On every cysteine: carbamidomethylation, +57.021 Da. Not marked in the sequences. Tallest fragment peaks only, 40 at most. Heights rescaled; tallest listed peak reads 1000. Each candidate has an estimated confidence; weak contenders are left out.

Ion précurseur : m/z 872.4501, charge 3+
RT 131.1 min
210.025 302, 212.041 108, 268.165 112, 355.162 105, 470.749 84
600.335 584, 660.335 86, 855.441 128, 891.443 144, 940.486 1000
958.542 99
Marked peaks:
  600.335 y5+
  940.486 y8+ +PGW
  470.749 y8++
  891.443 b8+
  268.165 b3-H2O+
  355.162 internal-PEQ
Interpretation: ITAYAEELLESLDNLPGWPEQVK [toss-up, 60%]
Precursor neutral mass: 2614.328 Da

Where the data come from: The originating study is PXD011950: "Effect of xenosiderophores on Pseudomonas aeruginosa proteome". The sample derives from Pseudomonas aeruginosa PAO1. The sample was digested using trypsin. MS used: Q Exactive.